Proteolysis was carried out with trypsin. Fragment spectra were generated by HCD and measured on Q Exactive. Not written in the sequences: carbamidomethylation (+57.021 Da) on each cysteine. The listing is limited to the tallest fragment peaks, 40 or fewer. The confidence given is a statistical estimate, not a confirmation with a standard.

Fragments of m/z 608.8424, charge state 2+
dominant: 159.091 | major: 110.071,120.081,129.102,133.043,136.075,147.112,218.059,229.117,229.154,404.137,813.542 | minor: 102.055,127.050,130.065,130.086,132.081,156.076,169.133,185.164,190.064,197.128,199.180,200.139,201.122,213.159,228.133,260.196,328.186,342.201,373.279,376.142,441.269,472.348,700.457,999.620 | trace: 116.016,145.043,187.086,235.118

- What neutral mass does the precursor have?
  Neutral mass = 2 × (m/z − 1.00728) = 1215.670 Da.

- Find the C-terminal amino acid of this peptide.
  Lysine, K.

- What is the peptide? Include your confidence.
    CGWIDLVLLK	99%

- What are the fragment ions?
  y(1)-H2O (129.102), y(1)-NH3 (130.086), a(1) (133.043), y(1) (147.112), immonium W (159.091), int. LV-CO (185.164), a(2) (190.064), int. ID-CO (201.122), int. LV (213.159), b(2) (218.059), int. ID (229.117), y(2) (260.196), int. DLV (328.186), int. IDL (342.201), y(3) (373.279), a(3) (376.142), b(3) (404.137), int. IDLV (441.269), y(4) (472.348), y(6) (700.457), y(7) (813.542), y(8) (999.620)

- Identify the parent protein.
  Adenylosuccinate synthetase (Bm1_50695, A8QE42), residues 316 to 325 (not unique: other genes encoding it, 1).